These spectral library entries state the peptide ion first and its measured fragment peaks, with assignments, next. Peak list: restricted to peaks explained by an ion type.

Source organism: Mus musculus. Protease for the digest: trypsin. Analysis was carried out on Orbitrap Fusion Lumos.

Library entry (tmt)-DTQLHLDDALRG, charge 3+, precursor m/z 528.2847
[110.0712, 90.4] = imm H,
[215.1137, 7.1] = y2-NH3,
[223.1551, 9.1] = internal-LH-CO,
[230.1700, 32.5] = tag ion,
[251.1501, 7.5] = internal-LH,
[302.0982, 6.1] = internal-DDA,
[345.1968, 11.5] = b1,
[345.2244, 3.8] = y3,
[412.7270, 23.5] = b5^2+,
[415.1824, 6.3] = internal-LDDA,
[416.2615, 37.0] = y4,
[418.2498, 3.8] = a2,
[446.2449, 16.6] = b2,
[448.7326, 19.1] = y8^2+,
[531.2883, 37.0] = y5,
[546.3083, 17.8] = a3,
[556.2932, 4.3] = b3-H2O,
[574.3034, 100.0] = b3,
[584.2957, 13.6] = b8^2+,
[619.8185, 5.6] = b9^2+,
[646.3154, 68.8] = y6,
[659.3923, 31.8] = a4,
[687.3875, 92.8] = b4,
[759.3994, 91.3] = y7,
[896.4576, 28.4] = y8,
[1009.5403, 4.1] = y9
Confidence: confident

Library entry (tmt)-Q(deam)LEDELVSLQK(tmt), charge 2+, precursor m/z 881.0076
[230.1702, 100.0] = tag ion,
[331.2179, 21.0] = a1,
[359.2130, 55.1] = b1,
[376.2759, 62.9] = y1,
[444.3020, 11.5] = a2,
[472.2971, 26.6] = b2,
[487.2037, 4.3] = internal-LEDE,
[487.3082, 6.7] = y2-NH3,
[504.3346, 43.3] = y2,
[573.3448, 8.5] = a3,
[601.3399, 29.3] = b3,
[617.4184, 22.3] = y3,
[704.4509, 74.1] = y4,
[716.3669, 86.8] = b4,
[803.5193, 26.3] = y5,
[817.4149, 13.6] = a5,
[845.4091, 68.4] = b5,
[872.0009, 24.2] = parent-H2O^2+,
[872.4919, 10.0] = parent-NH3^2+,
[916.6034, 19.4] = y6,
[930.4973, 10.0] = a6,
[958.4933, 71.6] = b6,
[1027.6346, 4.3] = y7-H2O,
[1029.5643, 5.3] = a7,
[1045.6460, 37.3] = y7,
[1057.5616, 56.1] = b7,
[1126.5822, 21.9] = b8-H2O,
[1144.5931, 28.6] = b8,
[1160.6721, 20.0] = y8,
[1239.6659, 13.1] = b9-H2O,
[1257.6787, 6.5] = b9,
[1289.7147, 9.5] = y9,
[1385.7345, 9.5] = b10,
[1402.7974, 14.8] = y10
Confidence: confident

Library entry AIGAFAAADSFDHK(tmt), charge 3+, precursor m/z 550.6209
[110.0713, 7.8] = imm H,
[120.0808, 59.6] = imm F,
[157.1335, 100.0] = a2,
[185.1284, 16.5] = b2,
[191.1177, 17.1] = internal-AF-CO,
[219.1127, 18.1] = internal-AF,
[230.1701, 39.0] = tag ion,
[242.1499, 38.5] = b3,
[257.1708, 12.5] = y2^2+,
[276.1341, 22.4] = internal-GAF,
[290.1498, 12.9] = internal-AFA,
[313.1869, 5.1] = b4,
[314.6842, 7.4] = y3^2+,
[347.1713, 15.1] = internal-GAFA,
[376.2755, 52.0] = y1,
[388.2184, 8.3] = y4^2+,
[431.7343, 25.2] = y5^2+,
[489.2476, 15.6] = y6^2+,
[513.3343, 74.6] = y2,
[524.7662, 21.0] = y7^2+,
[560.2847, 32.0] = y8^2+,
[586.7995, 5.8] = y9-H2O^2+,
[595.8030, 36.0] = y9^2+,
[628.3610, 27.2] = y3,
[660.3319, 4.7] = y10-H2O^2+,
[669.3369, 21.2] = y10^2+,
[704.8555, 7.1] = y11^2+,
[733.3665, 19.6] = y12^2+,
[775.4290, 16.5] = y4,
[862.4602, 28.2] = y5,
[977.4869, 27.8] = y6,
[1048.5232, 25.7] = y7,
[1119.5602, 17.4] = y8,
[1190.5994, 4.9] = y9
Confidence: confident

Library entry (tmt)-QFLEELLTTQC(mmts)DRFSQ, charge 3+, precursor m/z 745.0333
[101.0710, 5.0] = imm Q,
[102.0550, 15.0] = imm E,
[120.0808, 19.2] = imm F,
[147.0764, 10.6] = y1,
[215.1389, 8.0] = internal-LT,
[230.1702, 46.7] = tag ion,
[234.1086, 6.4] = y2,
[241.0819, 7.3] = internal-EE-H2O,
[259.0925, 13.3] = internal-EE,
[272.1354, 8.0] = internal-DR,
[358.2290, 11.2] = b1,
[505.2973, 21.5] = b2,
[537.2783, 11.7] = y4,
[618.3816, 25.6] = b3,
[747.4240, 40.4] = b4,
[801.3021, 29.1] = y6,
[848.4706, 8.6] = a5,
[876.4664, 100.0] = b5,
[912.3361, 6.6] = y7-NH3,
[929.3603, 20.0] = y7,
[961.5563, 6.2] = a6,
[989.5503, 44.5] = b6,
[1030.4078, 22.1] = y8,
[1102.6339, 6.3] = b7,
[1103.6373, 6.8] = b7 isotope,
[1131.4556, 22.8] = y9
Confidence: confident

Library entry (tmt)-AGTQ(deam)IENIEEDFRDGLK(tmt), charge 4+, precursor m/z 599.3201
[102.0549, 9.1] = imm E,
[120.0807, 2.4] = imm F,
[215.1389, 2.7] = internal-Q(deam)I-CO,
[226.0821, 6.2] = internal-EN-H2O,
[230.1701, 8.3] = tag ion,
[243.1338, 4.1] = internal-Q(deam)I,
[244.0926, 3.1] = internal-EN,
[301.2072, 3.0] = b1,
[357.1768, 2.0] = internal-IEN,
[358.2287, 3.6] = b2,
[376.2758, 10.2] = y1,
[409.2582, 2.3] = y5^2+,
[419.2038, 5.8] = internal-DFR,
[431.2817, 3.0] = a3,
[441.2659, 6.0] = b3-H2O,
[459.2766, 13.2] = b3,
[482.7926, 42.6] = y6^2+,
[489.3597, 3.4] = y2,
[540.3061, 9.6] = y7^2+,
[546.3813, 44.0] = y3,
[560.3240, 14.5] = a4,
[570.3085, 3.2] = b4-H2O,
[588.3191, 100.0] = b4,
[595.8218, 3.1] = y8-H2O^2+,
[604.8273, 24.5] = y8^2+,
[660.3432, 10.2] = y9-H2O^2+,
[661.4083, 10.8] = y4,
[669.3484, 60.4] = y9^2+,
[673.4080, 7.8] = a5,
[683.3927, 3.5] = b5-H2O,
[701.4031, 38.8] = b5,
[725.8906, 18.4] = y10^2+,
[774.3992, 10.1] = y11-NH3^2+,
[782.9120, 26.4] = y11^2+,
[800.4830, 2.3] = y5-NH3,
[802.4507, 3.3] = a6,
[830.4449, 24.7] = b6,
[838.4271, 4.6] = y12-H2O^2+,
[838.9221, 13.0] = y12-NH3^2+,
[847.4330, 10.9] = y12^2+,
[916.4934, 2.9] = a7,
[927.4647, 2.3] = b7-NH3,
[944.4878, 28.1] = b7
Confidence: confident